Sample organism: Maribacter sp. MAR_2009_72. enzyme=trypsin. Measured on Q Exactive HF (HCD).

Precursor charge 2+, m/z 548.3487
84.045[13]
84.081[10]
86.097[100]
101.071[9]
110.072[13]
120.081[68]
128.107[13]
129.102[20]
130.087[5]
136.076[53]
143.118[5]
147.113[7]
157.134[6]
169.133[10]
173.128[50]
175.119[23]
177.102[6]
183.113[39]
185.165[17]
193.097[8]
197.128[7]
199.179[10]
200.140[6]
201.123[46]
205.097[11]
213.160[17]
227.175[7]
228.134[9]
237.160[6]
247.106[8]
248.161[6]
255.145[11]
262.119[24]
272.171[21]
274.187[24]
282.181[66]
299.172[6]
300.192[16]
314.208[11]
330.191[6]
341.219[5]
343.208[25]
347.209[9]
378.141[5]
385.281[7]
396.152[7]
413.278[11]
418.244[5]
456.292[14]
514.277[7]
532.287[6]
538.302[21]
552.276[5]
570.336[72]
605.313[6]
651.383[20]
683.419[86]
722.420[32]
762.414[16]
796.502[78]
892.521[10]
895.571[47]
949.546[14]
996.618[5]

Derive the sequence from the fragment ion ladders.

Precursor: m/z 548.3487; charge: 2+; neutral mass: 1094.683 Da.

The y ions, taken from the C-terminus, build up from water plus a proton (19.018):
y1 175.119: +156.101 = R
y2 272.171: +97.052 = P
y3 343.208: +71.037 = A
y4 456.292: +113.084 = L/I
y5 570.336: +114.044 = N
y6 683.419: +113.083 = L/I
y7 796.502: +113.083 = L/I
y8 895.571: +99.069 = V
y9 996.618: +101.047 = T
End of the y ladder to MH+: 99.07 = V

b series from the N-terminal end, starting value H+ (1.007):
b2 201.123: +200.116 = a gap, perhaps L/I + S, or T + V
b3 300.192: +99.069 = V
b4 413.278: +113.086 = L/I

So the match is VTVLINLAPR, and its mass works out to 1094.681 Da. The steps do not tell L from I, so the letters chosen there are not shown by the ladders.

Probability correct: 0.99
What each peak is: {"86.097": "imm. L/I", "173.128": "a2", "175.119": "y1", "183.113": "b2-H2O", "185.165": "VL-CO internal", "199.179": "LI-CO internal", "200.140": "IN-CO internal", "201.123": "b2", "213.160": "VL internal", "227.175": "LI internal", "228.134": "IN internal", "255.145": "y2-NH3", "272.171": "y2", "282.181": "b3-H2O", "299.172": "NLA internal", "300.192": "b3", "314.208": "TVL internal", "341.219": "LIN internal", "343.208": "y3", "385.281": "a4", "413.278": "b4", "456.292": "y4", "570.336": "y5", "683.419": "y6", "796.502": "y7", "895.571": "y8", "996.618": "y9"}
Another precursor seems to contribute: FGGLALYTVR, charge 2, m/z 548.81; its peaks: b2 205.097, b3 262.119, y2 274.187, y4 538.302, y5 651.383, y6 722.420, y8 892.521, y9 949.546